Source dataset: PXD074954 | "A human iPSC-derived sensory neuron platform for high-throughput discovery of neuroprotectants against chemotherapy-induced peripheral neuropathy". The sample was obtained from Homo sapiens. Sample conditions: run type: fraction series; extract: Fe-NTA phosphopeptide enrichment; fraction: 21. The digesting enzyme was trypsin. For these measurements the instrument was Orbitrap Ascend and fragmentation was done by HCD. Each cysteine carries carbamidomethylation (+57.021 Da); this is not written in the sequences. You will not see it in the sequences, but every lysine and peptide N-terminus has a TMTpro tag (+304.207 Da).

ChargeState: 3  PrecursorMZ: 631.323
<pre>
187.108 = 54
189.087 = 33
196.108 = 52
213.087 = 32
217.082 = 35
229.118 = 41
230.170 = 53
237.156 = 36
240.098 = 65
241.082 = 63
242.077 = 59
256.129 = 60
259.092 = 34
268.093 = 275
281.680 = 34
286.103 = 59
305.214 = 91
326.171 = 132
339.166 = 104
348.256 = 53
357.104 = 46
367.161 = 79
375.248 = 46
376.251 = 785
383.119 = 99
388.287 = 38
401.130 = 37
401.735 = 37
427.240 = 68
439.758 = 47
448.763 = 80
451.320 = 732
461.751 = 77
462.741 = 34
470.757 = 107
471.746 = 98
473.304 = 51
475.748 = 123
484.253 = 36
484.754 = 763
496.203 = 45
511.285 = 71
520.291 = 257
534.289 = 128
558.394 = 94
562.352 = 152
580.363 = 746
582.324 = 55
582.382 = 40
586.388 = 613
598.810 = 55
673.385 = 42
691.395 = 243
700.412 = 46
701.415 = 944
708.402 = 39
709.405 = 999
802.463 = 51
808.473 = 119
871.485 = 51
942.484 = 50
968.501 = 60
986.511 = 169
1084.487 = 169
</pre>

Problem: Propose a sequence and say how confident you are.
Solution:
#1 APIDTS[Phospho]DVEEK - near certain

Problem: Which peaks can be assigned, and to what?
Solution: 451.320 = y1, 580.363 = y2, 709.405 = y3, 808.473 = y4, 376.251 = b1, 473.304 = b2, 586.388 = b3, 701.415 = b4, 802.463 = b5, 1084.487 = b7, 562.352 = y2-H2O, 281.680 = y2-H2O++, 691.395 = y3-H2O, 871.485 = b6-H3PO4, 986.511 = b7-H3PO4, 348.256 = a1, 558.394 = a3, 189.087 = internal DT-CO, 217.082 = internal DT, 229.118 = internal ID, 241.082 = internal EE-H2O, 259.092 = internal EE, 326.171 = internal PID, 305.214 = whole tag

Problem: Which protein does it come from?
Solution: Exosome complex component RRP45 (EXOSC9, Q06265), residues 301 to 311.

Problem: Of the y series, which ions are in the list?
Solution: y1, y2, y3 and y4.

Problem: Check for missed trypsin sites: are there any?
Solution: None present.

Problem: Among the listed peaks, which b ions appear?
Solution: b1, b2, b3, b4, b5 and b7.